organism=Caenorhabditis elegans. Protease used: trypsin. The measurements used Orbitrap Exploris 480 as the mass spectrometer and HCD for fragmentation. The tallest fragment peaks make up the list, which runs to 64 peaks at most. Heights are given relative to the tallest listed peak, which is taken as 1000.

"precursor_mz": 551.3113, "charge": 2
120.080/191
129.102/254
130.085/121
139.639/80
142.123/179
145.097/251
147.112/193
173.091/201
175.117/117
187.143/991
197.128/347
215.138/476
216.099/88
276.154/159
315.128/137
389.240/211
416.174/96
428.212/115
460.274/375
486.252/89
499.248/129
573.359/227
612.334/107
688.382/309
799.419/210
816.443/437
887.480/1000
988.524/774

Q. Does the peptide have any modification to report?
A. Negative.

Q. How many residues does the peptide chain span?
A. 10 residues.

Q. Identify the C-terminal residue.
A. Lysine, written K.

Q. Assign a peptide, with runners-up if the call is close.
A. ITAQDIAIEK - 0.99

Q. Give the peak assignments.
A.
147.112	y1
276.154	y2
389.240	y3
460.274	y4
573.359	y5
688.382	y6
816.443	y7
887.480	y8
988.524	y9
215.138	b2
129.102	y1-H2O
130.085	y1-NH3
799.419	y7-NH3
486.252	y9-NH3 2+
197.128	b2-H2O
187.143	a2
145.097	internal TA-CO
173.091	internal TA
315.128	internal AQD
416.174	internal TAQD
428.212	internal AQDI

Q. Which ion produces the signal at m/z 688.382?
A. The peak at m/z 688.382 is assigned to y6, which represents the last 6 residues (DIAIEK), charge 1+.

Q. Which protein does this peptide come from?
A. Mediator of RNA polymerase II transcription subunit 23 (sur-2, Q10669), residues 753 to 762.

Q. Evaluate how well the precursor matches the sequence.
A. Theoretical m/z 551.3111; mass error +0.3 ppm.

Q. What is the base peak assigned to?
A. The signal at m/z 887.480 corresponds to y8, namely the last 8 residues (AQDIAIEK), charge 1+.